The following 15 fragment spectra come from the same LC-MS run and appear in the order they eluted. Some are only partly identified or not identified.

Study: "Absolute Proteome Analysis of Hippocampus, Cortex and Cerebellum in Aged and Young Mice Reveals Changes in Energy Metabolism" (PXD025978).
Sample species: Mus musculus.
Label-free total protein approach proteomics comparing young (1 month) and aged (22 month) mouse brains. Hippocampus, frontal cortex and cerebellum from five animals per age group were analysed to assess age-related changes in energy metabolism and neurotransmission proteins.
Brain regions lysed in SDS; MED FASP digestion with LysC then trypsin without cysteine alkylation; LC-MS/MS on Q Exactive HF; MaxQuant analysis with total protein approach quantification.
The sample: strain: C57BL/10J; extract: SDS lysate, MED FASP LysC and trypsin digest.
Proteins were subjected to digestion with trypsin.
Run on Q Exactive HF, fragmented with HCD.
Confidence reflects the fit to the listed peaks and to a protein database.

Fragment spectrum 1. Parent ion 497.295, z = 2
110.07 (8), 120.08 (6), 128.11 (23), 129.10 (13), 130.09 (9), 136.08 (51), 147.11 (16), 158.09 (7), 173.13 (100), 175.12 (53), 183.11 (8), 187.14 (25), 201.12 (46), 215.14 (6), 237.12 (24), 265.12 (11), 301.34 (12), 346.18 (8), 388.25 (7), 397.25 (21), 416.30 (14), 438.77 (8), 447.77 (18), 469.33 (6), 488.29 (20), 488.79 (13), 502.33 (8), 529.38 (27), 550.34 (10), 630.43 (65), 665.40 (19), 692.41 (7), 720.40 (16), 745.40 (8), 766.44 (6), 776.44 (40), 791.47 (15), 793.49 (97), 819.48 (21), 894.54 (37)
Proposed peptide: SLSRYLVR
Probability correct: 0.99
Competing matches: none close
Ions assigned:
a2: 173.13
y1: 175.12
Imm-Y: 136.08
b2: 201.12
y6-NH3: 776.44
b7: 819.48
precursor-H2O^2+: 488.29
b6: 720.40
a7: 791.47
precursor-NH3^2+: 488.79
y4: 550.34
b2-H2O: 183.11
y1-NH3: 158.09
a6: 692.41

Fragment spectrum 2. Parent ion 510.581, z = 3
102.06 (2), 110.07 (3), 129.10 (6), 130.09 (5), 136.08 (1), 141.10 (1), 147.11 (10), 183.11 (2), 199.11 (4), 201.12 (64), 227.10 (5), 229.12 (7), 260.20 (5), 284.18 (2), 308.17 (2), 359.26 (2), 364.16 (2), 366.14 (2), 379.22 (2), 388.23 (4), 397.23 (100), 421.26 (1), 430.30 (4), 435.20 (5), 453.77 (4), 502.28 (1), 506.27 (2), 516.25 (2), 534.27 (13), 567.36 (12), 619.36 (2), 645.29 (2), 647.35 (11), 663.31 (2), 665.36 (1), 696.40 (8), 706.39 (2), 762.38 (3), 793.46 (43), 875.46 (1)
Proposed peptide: RSNTGEEGEYFLK
Probability correct: 0.90
Competing matches: none close
Ions assigned:
y1: 147.11
y1-H2O: 129.10
y2: 260.20
y1-NH3: 130.09
b5: 516.25
Imm-E: 102.06
b6: 645.29
Imm-Y: 136.08
Looks chimeric with: DLPEHAVLK (2+), giving b2 229.12, y3 359.26, y4 430.30, y5 567.36, b6 663.31, y6 696.40, b7 762.38, y7 793.46, b8 875.46

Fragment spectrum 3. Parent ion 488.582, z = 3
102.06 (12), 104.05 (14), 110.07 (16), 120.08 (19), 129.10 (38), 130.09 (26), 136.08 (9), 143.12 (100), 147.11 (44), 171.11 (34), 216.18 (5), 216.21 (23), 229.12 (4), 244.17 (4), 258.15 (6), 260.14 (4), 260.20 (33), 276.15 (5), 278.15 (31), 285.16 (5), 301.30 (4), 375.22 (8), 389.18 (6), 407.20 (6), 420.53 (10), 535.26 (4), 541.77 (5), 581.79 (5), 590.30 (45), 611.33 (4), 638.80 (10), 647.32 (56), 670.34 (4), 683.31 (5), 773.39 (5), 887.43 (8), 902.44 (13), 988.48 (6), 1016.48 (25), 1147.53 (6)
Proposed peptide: AVNPSRGVFEEMK
Probability correct: 0.99
Competing matches: none close
Ions assigned:
a2: 143.12
y11^2+: 647.32
y10^2+: 590.30
y1: 147.11
y1-H2O: 129.10
b2: 171.11
y2: 278.15
y1-NH3: 130.09
Imm-F: 120.08
Imm-M: 104.05
Imm-E: 102.06
y11-NH3^2+: 638.80
y3-H2O: 389.18
b3: 285.16
y9^2+: 541.77
y5: 683.31
y10-NH3^2+: 581.79
y2-H2O: 260.14

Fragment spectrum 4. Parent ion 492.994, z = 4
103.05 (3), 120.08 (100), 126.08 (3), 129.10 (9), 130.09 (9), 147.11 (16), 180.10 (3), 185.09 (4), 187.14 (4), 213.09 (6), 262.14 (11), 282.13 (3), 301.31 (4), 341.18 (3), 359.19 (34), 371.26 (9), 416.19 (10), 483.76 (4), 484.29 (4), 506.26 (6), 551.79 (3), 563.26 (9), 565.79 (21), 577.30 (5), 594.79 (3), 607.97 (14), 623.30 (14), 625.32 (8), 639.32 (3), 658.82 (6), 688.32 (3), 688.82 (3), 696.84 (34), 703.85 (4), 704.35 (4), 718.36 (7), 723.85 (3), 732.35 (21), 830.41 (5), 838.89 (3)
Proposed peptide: FGSRDPVRTNFDAFPDK
Probability correct: 0.99
Competing matches: none close
Ions assigned:
Imm-F: 120.08
y3: 359.19
b12^2+: 696.84
b13^2+: 732.35
b10^2+: 565.79
y1: 147.11
y16^3+: 607.97
y2: 262.14
int GSRD: 416.19
y1-NH3: 130.09
y1-H2O: 129.10
b5: 563.26
int DP: 213.09
y4: 506.26
y5: 577.30
y14-H2O^2+: 830.41
y12^2+ isotope: 704.35
int DP-CO: 185.09
y12^2+: 703.85
y3^2+: 180.10
b11^2+: 639.32
b5^2+: 282.13
b12-NH3^2+ isotope: 688.82
y3-H2O: 341.18
b12-NH3^2+: 688.32

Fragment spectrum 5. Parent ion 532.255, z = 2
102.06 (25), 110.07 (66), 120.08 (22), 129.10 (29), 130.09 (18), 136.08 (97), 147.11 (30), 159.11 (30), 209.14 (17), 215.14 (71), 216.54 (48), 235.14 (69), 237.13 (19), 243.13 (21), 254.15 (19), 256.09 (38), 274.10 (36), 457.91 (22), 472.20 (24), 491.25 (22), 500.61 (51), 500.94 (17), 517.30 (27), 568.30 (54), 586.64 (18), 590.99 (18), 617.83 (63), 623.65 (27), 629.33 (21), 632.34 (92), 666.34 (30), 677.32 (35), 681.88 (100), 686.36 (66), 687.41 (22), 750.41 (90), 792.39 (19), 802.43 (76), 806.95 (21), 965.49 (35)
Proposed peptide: [Acetyl]-SSGLWSQEK
Probability correct: 0.90
Competing matches: none close
Ions assigned:
b3-H2O: 256.09
b3: 274.10
y5: 677.32
y1: 147.11
y1-H2O: 129.10
a1: 102.06
y4: 491.25
y1-NH3: 130.09

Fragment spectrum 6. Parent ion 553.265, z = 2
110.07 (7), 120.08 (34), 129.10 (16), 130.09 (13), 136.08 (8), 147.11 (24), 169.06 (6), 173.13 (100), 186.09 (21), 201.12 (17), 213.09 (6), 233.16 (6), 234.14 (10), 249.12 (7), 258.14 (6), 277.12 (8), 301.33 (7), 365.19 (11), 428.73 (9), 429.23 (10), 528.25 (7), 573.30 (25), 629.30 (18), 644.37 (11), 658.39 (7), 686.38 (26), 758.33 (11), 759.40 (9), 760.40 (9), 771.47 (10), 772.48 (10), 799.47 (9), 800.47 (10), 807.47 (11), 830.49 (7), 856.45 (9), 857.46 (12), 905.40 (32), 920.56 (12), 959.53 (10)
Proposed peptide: SIFETYMSK
Probability correct: 0.99
Competing matches: none close
Ions assigned:
a2: 173.13
Imm-F: 120.08
y7: 905.40
y1: 147.11
y5: 629.30
b2: 201.12
y1-H2O: 129.10
y1-NH3: 130.09
y6: 758.33
y3: 365.19
y2: 234.14
int FE: 277.12
Imm-Y: 136.08
int FE-CO: 249.12
y4: 528.25
Looks chimeric with: SRTVELLPDGAANLAK (3+), giving b5 573.30, y7 644.37, b6 686.38, y8 759.40, b7 799.47, y9 856.45

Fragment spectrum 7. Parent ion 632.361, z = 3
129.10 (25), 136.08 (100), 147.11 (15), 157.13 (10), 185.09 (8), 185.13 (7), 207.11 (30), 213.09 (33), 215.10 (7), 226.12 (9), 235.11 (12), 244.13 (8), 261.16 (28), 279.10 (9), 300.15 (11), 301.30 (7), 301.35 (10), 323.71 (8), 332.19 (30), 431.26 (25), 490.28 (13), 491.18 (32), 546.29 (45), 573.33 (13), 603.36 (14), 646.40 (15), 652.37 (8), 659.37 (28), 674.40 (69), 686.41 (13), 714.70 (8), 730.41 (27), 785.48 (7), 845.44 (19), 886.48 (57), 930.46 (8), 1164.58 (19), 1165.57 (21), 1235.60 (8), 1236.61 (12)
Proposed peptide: ELQRQASPSIVIALAGNK
Probability correct: 0.90
Competing matches: none close
Ions assigned:
y2: 261.16
y1-H2O: 129.10
y1: 147.11
y7: 686.41
y6: 573.33
y2-NH3: 244.13
y8: 785.48
Looks chimeric with: AYVRLAPDYDALDVANK (3+), giving b2 235.11, y3 332.19, y4 431.26, b4 490.28, y5 546.29, b5 603.36, y6 659.37, b6 674.40, y7 730.41, y8 845.44, b8 886.48, b11 1235.60

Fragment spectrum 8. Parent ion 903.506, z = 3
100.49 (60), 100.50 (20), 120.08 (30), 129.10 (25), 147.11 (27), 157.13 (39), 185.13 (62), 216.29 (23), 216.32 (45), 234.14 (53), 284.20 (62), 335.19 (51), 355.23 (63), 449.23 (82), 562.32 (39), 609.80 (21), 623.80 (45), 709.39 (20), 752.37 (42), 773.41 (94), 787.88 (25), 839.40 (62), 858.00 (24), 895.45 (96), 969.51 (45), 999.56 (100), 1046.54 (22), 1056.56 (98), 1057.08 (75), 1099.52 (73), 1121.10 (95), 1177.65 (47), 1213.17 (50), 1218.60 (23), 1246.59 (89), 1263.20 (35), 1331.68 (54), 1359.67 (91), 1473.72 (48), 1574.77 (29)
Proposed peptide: AIVAIENPADVSVISSRNTGQRAVLK
Probability correct: 0.90
Competing matches: none close
Ions assigned:
y19^2+: 999.56
y20^2+: 1056.56
y21^2+: 1121.10
b4: 355.23
b3: 284.20
b2: 185.13
y23^2+: 1213.17
y22^2+: 1177.65
b19^2+: 969.51
a2: 157.13
y1: 147.11
y1-H2O: 129.10
y16^2+: 858.00
Looks chimeric with: FDRGYISPYFINTSK (2+), giving y2 234.14, y3 335.19, y4 449.23, y5 562.32, y6 709.39, b6 752.37, b7 839.40, b9 1099.52, b10 1246.59, b11 1359.67, b12 1473.72, b13 1574.77

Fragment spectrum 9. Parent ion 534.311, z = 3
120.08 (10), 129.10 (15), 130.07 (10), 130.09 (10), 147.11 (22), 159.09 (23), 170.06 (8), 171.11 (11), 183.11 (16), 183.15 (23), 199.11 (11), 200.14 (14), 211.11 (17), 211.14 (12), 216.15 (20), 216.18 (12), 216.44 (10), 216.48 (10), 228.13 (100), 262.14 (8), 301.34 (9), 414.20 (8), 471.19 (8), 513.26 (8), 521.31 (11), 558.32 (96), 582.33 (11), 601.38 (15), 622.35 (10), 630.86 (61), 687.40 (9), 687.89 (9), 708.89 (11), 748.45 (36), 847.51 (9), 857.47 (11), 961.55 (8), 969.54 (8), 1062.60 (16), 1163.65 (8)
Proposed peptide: LNIPTTNVFANRLK
Probability correct: 0.99
Competing matches: none close
Ions assigned:
b2: 228.13
y11^2+: 630.86
y6: 748.45
int IP-CO: 183.15
y1: 147.11
b2-NH3: 211.11
y9: 1062.60
y1-H2O: 129.10
y5: 601.38
a2: 200.14
int IP: 211.14
int PT-CO: 171.11
b5-H2O: 521.31
y10^2+: 582.33
int PT: 199.11
Imm-F: 120.08
y1-NH3: 130.09
y12^2+ isotope: 687.89
y7: 847.51
y12^2+: 687.40
int PTTN: 414.20
int PTTNV: 513.26
y8: 961.55
y10: 1163.65

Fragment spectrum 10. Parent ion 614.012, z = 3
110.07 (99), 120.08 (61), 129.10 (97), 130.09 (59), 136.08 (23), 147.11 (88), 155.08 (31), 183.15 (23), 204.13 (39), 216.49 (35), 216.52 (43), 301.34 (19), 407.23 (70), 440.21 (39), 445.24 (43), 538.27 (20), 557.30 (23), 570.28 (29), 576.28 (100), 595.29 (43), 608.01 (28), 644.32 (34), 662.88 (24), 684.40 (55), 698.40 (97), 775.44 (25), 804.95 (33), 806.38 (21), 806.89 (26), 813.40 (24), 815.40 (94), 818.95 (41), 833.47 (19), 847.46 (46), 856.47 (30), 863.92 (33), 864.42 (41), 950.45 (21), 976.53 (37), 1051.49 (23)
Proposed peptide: [Acetyl]-GASGRLLRAVIMGAPGSGK
Probability correct: 0.90
Competing matches: none close
Ions assigned:
b14^2+: 698.40
y1-H2O: 129.10
y1: 147.11
y1-NH3: 130.09
b18^2+: 847.46
y5: 445.24
b17^2+: 818.95
y2: 204.13
precursor-H2O^3+: 608.01
b16^2+: 775.44
b13^2+: 662.88

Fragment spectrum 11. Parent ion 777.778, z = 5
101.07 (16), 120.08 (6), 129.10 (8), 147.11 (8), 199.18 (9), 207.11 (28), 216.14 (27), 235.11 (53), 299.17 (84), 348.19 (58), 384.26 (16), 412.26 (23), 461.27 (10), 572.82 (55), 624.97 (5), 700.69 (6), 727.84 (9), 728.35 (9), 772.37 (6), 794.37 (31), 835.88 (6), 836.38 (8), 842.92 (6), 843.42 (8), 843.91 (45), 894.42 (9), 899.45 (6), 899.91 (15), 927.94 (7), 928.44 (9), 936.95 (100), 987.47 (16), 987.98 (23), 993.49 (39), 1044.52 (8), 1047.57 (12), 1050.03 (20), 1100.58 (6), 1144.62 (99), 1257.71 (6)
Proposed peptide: GHTNQVSRMTVNESEQLVSCSMDDTVRYTNLTLR
Probability correct: 0.60
Competing matches: none close
Ions assigned:
y17^2+ isotope: 987.98
y17^2+: 987.47
Imm-Q: 101.07
b16^2+: 899.91
y15^2+: 894.42
b13^2+ isotope: 728.35
b13^2+: 727.84
b15^2+ isotope: 836.38
y14^2+ isotope: 843.42
b15^2+: 835.88
y14^2+: 842.92
Looks chimeric with: LGQLPPEDYVVVVK (2+), giving y1 147.11, b3 299.17, b4 412.26, y9 1047.57, y10 1144.62, y11 1257.71

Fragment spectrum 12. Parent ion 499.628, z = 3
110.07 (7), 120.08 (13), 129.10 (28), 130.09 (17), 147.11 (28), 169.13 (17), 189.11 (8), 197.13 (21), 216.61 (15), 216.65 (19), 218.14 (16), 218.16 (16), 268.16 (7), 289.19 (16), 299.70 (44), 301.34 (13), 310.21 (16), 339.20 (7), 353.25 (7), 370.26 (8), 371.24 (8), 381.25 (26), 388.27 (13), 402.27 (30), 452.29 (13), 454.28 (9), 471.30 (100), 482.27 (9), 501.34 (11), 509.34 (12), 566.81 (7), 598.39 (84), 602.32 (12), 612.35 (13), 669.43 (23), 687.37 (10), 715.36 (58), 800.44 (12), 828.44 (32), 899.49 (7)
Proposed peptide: KPIGLCCIAPVLAAK
Probability correct: 0.99
Competing matches: none close
Ions assigned:
y6: 598.39
b7: 715.36
y6^2+: 299.70
b8: 828.44
y4: 402.27
y1: 147.11
y1-H2O: 129.10
int PIGL: 381.25
y7: 669.43
int PV: 197.13
int PV-CO: 169.13
y1-NH3: 130.09
int PVL: 310.21
y3: 289.19
b6: 612.35
int PVLAA: 452.29
b5: 509.34
y5: 501.34
b9: 899.49
int PIG: 268.16

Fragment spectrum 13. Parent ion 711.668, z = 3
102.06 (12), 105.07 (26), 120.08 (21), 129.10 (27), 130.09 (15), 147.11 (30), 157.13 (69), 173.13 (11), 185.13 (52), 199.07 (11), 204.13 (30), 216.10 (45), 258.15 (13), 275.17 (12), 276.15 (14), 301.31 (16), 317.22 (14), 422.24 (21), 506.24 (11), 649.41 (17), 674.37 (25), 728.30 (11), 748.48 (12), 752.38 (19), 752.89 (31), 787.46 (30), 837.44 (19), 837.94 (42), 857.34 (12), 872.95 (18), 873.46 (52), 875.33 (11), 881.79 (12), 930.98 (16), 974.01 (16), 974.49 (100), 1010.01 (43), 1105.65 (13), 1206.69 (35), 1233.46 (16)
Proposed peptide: EMEREAEENDLLEDILGK
Probability correct: 0.90
Competing matches: none close
Ions assigned:
y7: 787.46
y2: 204.13
y1: 147.11
y1-H2O: 129.10
y6: 674.37
b10: 1233.46
y1-NH3: 130.09
y3: 317.22
b7-H2O: 857.34
a1: 102.06
b6-H2O: 728.30

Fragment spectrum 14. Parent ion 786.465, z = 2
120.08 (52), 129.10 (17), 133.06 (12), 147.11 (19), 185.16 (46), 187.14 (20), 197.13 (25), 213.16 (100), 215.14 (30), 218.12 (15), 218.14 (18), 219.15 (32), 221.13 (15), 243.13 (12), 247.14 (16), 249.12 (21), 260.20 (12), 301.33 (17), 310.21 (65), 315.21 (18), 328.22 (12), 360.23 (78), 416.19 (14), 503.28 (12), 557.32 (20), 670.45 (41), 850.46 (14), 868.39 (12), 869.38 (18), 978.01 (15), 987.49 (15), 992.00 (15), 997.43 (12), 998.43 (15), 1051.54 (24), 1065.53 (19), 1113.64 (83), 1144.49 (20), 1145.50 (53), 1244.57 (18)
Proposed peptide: IVFVPGCSVPLTIVK
Probability correct: 0.90
Competing matches: none close
Ions assigned:
b2: 213.16
y11: 1113.64
b3: 360.23
int VPL: 310.21
Imm-F: 120.08
a2: 185.16
y6: 670.45
int VF-CO: 219.15
int LT: 215.14
int VP: 197.13
int LT-CO: 187.14
y11^2+: 557.32
y1: 147.11
y1-H2O: 129.10
int VF: 247.14
int LTI: 328.22

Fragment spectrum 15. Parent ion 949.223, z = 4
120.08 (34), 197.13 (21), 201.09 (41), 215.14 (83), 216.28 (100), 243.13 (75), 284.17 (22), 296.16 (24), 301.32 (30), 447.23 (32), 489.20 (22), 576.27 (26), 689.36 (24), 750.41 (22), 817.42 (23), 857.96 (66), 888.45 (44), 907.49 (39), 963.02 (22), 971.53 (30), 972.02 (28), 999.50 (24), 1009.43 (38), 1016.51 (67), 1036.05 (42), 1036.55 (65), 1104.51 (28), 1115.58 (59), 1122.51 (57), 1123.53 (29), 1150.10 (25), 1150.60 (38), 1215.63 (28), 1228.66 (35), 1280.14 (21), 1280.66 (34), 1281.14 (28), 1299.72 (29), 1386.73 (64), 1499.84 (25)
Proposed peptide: EIAESSMFNLLEMDIEQVSQLSALVQAQLEYHK
Probability correct: 0.99
Competing matches: none close
Ions assigned:
a2: 215.14
b2: 243.13
y8: 1016.51
y15^2+: 857.96
y18^2+ isotope: 1036.55
y12: 1386.73
y9: 1115.58
b10: 1122.51
y7: 888.45
y18^2+: 1036.05
int AE: 201.09
y16^2+: 907.49
y20^2+ isotope: 1150.60
b9: 1009.43
y10: 1228.66
Imm-F: 120.08
y3: 447.23
y17^2+: 971.53
y11: 1299.72
y21^2+: 1215.63
b10-H2O: 1104.51
y4: 576.27
y13: 1499.84
y20^2+: 1150.10
y5: 689.36
y8-NH3: 999.50
b3-H2O: 296.16
y6: 817.42
y2: 284.17
int LEMD: 489.20
y13^2+: 750.41
y17-NH3^2+: 963.02
y22^2+: 1280.14